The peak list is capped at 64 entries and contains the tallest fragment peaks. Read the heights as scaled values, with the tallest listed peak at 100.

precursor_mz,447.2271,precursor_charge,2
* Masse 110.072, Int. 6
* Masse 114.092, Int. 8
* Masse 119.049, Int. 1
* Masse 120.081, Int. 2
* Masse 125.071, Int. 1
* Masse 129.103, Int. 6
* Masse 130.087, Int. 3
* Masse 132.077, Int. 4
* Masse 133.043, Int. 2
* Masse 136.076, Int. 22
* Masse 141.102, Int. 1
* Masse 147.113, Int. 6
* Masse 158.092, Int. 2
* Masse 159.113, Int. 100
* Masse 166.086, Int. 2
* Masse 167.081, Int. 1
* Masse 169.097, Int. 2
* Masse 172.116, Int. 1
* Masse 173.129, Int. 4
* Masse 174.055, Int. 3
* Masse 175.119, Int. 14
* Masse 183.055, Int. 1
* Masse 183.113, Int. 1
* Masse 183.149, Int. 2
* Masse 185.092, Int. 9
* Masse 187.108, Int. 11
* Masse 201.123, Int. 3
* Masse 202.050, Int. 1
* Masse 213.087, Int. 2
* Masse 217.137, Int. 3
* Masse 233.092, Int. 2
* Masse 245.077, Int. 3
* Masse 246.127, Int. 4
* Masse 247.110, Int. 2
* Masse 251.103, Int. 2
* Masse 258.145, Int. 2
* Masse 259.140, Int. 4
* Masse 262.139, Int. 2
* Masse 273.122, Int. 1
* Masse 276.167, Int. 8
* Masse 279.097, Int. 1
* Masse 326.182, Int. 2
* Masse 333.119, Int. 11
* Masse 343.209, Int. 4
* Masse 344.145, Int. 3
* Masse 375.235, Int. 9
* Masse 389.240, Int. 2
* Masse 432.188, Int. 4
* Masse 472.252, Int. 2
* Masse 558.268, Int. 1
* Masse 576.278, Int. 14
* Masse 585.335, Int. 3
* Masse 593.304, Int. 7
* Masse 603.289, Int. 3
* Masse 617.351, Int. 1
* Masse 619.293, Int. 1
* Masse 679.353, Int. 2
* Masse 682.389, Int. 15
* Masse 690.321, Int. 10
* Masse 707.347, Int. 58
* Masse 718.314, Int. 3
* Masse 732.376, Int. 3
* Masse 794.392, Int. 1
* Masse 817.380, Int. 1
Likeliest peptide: SVNW[Dioxidation]VTR
ID confidence: good, 90%
Elemental formula: C38H60N12O13
Precursor mass error: -0.7 ppm
Cleavages seen: 5 of 6
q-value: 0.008
Observed mass: 892.440 Da
Assigned peaks: 158.092 is y1-NH3+, 159.113 is a2+, 169.097 is b2-H2O+, 173.129 is int VT-CO, 175.119 is y1+, 183.113 is int VT-H2O, 187.108 is b2+, 201.123 is int VT, 259.140 is y2-NH3+, 276.167 is y2+, 333.119 is int NW[Dioxidation], 375.235 is y3+, 432.188 is int VNW[Dioxidation], 576.278 is y4-NH3+, 593.304 is y4+, 690.321 is y5-NH3+, 707.347 is y5+

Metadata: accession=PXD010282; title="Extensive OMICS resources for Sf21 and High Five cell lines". Organisms in this study: Spodoptera frugiperda and Trichoplusia ni. Sample details: strain: Sf21; material: cells; extract: tryptic peptides, high pH reversed-phase prefractionated; method: MaxQuant Andromeda peak list, HCD FTMS. The digest was prepared with trypsin. Fragments with a clear isotope pattern were recalculated as singly charged ions.